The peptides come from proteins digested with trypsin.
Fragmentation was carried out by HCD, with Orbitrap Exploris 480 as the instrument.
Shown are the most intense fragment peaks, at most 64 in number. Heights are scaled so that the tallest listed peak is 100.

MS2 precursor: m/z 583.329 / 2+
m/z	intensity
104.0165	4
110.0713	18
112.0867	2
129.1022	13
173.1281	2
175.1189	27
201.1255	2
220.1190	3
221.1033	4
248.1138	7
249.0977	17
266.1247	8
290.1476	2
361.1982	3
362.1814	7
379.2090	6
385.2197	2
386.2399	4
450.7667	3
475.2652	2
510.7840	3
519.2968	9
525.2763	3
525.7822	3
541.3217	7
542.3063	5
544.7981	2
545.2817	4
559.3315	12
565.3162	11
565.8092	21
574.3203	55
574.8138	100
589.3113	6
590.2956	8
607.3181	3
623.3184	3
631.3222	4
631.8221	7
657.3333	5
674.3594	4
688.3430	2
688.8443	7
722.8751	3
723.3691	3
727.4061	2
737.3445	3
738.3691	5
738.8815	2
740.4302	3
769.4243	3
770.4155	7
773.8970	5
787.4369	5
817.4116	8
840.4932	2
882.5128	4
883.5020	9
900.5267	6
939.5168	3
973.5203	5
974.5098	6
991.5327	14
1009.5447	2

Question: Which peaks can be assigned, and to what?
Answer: 175.1189 [y1]; 290.1476 [y2]; 559.3315 [y4]; 674.3594 [y5]; 787.4369 [y6]; 900.5267 [y7]; 450.7667 [y7^2]; 519.2968 [y8^2]; 266.1247 [b2]; 379.2090 [b3]; 607.3181 [b5]; 991.5327 [b8]; 541.3217 [y4-H2O]; 542.3063 [y4-NH3]; 657.3333 [y5-NH3]; 769.4243 [y6-H2O]; 770.4155 [y6-NH3]; 385.2197 [y6-H2O^2]; 882.5128 [y7-H2O]; 883.5020 [y7-NH3]; 510.7840 [y8-NH3^2]; 248.1138 [b2-H2O]; 249.0977 [b2-NH3]; 361.1982 [b3-H2O]; 362.1814 [b3-NH3]; 475.2652 [b4-NH3]; 589.3113 [b5-H2O]; 590.2956 [b5-NH3]; 973.5203 [b8-H2O]; 974.5098 [b8-NH3]; 574.3203 [precursor-H2O^2]; 574.8138 [precursor-NH3^2]; 110.0713 [Imm-H]; 112.0867 [Imm-R-NH3]

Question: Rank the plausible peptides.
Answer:
1) QHLLDLRDR (firm, 99%)

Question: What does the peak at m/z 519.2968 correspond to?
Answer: The ion y8^2 accounts for m/z 519.2968: the last 8 residues (HLLDLRDR), charge 2+.

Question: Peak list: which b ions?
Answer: b2, b3, b5 and b8.